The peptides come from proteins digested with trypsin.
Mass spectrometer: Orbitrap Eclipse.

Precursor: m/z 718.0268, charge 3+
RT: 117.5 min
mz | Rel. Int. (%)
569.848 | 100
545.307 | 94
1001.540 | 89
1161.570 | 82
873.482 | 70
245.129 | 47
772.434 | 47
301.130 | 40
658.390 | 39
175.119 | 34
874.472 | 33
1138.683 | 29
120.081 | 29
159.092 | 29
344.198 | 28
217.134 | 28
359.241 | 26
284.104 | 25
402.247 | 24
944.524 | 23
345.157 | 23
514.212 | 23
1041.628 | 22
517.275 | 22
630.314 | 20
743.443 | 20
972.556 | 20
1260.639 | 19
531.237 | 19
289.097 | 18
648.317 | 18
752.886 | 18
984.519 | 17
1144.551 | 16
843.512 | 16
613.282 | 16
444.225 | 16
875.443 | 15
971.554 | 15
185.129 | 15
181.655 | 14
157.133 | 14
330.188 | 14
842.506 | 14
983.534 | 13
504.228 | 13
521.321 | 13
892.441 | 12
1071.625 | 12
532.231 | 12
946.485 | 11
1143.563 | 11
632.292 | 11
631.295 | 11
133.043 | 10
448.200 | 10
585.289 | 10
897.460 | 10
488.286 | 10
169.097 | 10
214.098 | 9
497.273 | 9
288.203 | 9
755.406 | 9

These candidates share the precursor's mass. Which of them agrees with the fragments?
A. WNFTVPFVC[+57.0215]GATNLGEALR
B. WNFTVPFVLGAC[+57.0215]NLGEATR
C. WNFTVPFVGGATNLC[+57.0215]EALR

Option A: WNFTVPFVC[+57.0215]GATNLGEALR.

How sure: 0.99
Peak identities: Imm-F at 120.081, Imm-C(cam) at 133.043, Imm-W at 159.092, y1 at 175.119, PF-CO internal at 217.134, PF internal at 245.129, b2-NH3 at 284.104, y2 at 288.203, C[+57.0215]GA internal at 289.097, b2 at 301.130, VPF internal at 344.198, y3 at 359.241, b3 at 448.200, y4 at 488.286, PFVC[+57.0215] internal at 504.228, b4-H2O at 531.237, y5 at 545.307, b5-NH3 at 631.295, PFVC[+57.0215]GA internal at 632.292, b5 at 648.317, y6 at 658.390, y14(2+) at 752.886, y7-NH3 at 755.406, y7 at 772.434, y8 at 873.482, b7 at 892.441, y9 at 944.524, y10-H2O at 983.534, y10-NH3 at 984.519, y10 at 1001.540, y11-H2O at 1143.563, y11-NH3 at 1144.551, y11 at 1161.570, y12 at 1260.639
Likely also present: ALPAVSAAVGDQVEVLLDGGIR/3 at m/z 717.40, with b2 at 185.129, y4 at 402.247, y5 at 517.275, y7 at 743.443, y9 at 971.554